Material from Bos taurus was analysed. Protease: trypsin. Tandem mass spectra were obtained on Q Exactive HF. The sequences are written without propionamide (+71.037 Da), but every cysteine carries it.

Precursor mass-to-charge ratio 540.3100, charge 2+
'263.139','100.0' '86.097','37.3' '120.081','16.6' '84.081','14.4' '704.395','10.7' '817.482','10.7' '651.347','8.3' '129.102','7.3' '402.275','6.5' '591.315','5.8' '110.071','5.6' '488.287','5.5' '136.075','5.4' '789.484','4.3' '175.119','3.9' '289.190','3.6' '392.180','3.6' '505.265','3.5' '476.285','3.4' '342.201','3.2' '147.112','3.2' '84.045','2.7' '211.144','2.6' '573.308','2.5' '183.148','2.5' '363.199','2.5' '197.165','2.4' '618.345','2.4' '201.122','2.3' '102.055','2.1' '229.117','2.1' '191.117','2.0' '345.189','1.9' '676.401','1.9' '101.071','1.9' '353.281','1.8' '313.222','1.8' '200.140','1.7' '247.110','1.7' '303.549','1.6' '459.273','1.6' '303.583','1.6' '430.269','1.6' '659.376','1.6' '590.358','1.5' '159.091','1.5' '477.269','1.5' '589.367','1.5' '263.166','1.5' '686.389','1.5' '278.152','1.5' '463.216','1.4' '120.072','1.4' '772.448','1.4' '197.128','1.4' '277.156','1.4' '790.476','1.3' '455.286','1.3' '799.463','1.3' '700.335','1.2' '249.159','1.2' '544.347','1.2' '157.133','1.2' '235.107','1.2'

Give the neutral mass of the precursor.
That works out to 1078.605 Da: (m/z − 1.00728) × 2.

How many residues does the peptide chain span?
9 amino acid residues.

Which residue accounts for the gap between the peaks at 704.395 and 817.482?
Here the gap is 113.087, a match for leucine or isoleucine (L/I) with its residue mass of 113.084.

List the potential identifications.
KAYLDLLPF
Certainty: 98%
Lower-ranked matches: none close

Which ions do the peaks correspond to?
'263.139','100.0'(y2) '86.097','37.3'(immonium L/I) '120.081','16.6'(immonium F) '84.081','14.4'(immonium K-NH3) '704.395','10.7'(b6) '817.482','10.7'(b7) '651.347','8.3'(?) '129.102','7.3'(?) '402.275','6.5'(?) '591.315','5.8'(b5) '110.071','5.6'(?) '488.287','5.5'(?) '136.075','5.4'(immonium Y) '789.484','4.3'(a7) '175.119','3.9'(?) '289.190','3.6'(?) '392.180','3.6'(internal-YLD) '505.265','3.5'(internal-YLDL) '476.285','3.4'(b4) '342.201','3.2'(internal-LDL) '147.112','3.2'(?) '84.045','2.7'(?) '211.144','2.6'(internal-LP) '573.308','2.5'(b5-H2O) '183.148','2.5'(internal-LP-CO) '363.199','2.5'(b3) '197.165','2.4'(?) '618.345','2.4'(?) '201.122','2.3'(internal-LD-CO) '102.055','2.1'(?) '229.117','2.1'(internal-LD) '191.117','2.0'(?) '345.189','1.9'(b3-H2O) '676.401','1.9'(a6) '101.071','1.9'(?) '353.281','1.8'(?) '313.222','1.8'(?) '200.140','1.7'(b2) '247.110','1.7'(?) '303.549','1.6'(?) '459.273','1.6'(?) '303.583','1.6'(?) '430.269','1.6'(?) '659.376','1.6'(?) '590.358','1.5'(?) '159.091','1.5'(?) '477.269','1.5'(?) '589.367','1.5'(?) '263.166','1.5'(?) '686.389','1.5'(b6-H2O) '278.152','1.5'(?) '463.216','1.4'(internal-AYLD) '120.072','1.4'(?) '772.448','1.4'(?) '197.128','1.4'(?) '277.156','1.4'(internal-YL) '790.476','1.3'(?) '455.286','1.3'(internal-LDLL) '799.463','1.3'(b7-H2O) '700.335','1.2'(?) '249.159','1.2'(internal-YL-CO) '544.347','1.2'(?) '157.133','1.2'(?) '235.107','1.2'(internal-AY)